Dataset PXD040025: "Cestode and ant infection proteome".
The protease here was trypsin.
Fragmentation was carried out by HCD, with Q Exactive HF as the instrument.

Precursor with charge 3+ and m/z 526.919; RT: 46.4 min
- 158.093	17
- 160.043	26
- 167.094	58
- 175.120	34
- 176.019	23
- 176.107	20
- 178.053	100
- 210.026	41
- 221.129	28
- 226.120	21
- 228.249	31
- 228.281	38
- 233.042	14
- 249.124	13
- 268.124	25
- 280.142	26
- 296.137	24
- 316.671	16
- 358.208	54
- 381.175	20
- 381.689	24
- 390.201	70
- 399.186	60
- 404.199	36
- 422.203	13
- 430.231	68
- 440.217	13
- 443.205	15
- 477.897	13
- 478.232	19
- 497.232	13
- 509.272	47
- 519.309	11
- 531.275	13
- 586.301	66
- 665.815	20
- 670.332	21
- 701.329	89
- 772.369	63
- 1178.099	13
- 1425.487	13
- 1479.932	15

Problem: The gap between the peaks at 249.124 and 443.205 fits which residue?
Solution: The spacing comes out at 194.081. That corresponds to histidine (H) with carbamidomethylation, residue mass 194.080.

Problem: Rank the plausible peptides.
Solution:
1. FTH(+57.02)LNHADFTYR (85%)

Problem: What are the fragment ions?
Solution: 701.33 = y5, 586.30 = y4, 772.37 = y6, 404.20 = b6²⁺, 175.12 = y1, 221.13 = a2, 670.33 = b5, 665.82 = y10²⁺, 478.23 = y11³⁺ M+1, 158.09 = y1-NH3, 443.21 = b3, 477.90 = y11³⁺, 422.20 = y3-NH3, 249.12 = b2, 497.23 = b8²⁺